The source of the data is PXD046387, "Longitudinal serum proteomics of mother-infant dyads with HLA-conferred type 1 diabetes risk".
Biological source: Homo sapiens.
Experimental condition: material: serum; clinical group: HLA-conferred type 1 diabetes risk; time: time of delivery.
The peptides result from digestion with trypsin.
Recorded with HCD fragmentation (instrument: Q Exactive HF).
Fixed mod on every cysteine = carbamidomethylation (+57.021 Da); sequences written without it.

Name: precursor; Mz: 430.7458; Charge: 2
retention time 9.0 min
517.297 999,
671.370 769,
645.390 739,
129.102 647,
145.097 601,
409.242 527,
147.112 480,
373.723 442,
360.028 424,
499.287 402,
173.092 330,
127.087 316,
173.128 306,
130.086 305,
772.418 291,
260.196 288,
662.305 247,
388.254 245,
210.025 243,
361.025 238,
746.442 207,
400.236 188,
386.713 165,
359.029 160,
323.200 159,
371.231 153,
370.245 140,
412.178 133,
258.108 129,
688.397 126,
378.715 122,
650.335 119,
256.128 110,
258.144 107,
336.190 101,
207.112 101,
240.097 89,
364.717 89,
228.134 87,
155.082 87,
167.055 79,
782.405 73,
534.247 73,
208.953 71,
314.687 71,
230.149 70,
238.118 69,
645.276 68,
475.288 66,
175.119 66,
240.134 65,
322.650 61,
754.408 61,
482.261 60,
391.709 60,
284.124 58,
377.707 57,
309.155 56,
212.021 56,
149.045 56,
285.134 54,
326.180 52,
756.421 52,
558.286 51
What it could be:
1. NTEKQLK 70%
2. ATVNSQLK 10%
Precursor neutral mass: 859.477 Da
Peak assignments, assuming the first:
147.112 y1
260.196 y2
388.254 y3
645.390 y5
323.200 y5^2
746.442 y6
373.723 y6^2
129.102 y1-H2O
130.086 y1-NH3
370.245 y3-H2O
371.231 y3-NH3
314.687 y5-NH3^2
364.717 y6-H2O^2
499.287 internal EKQL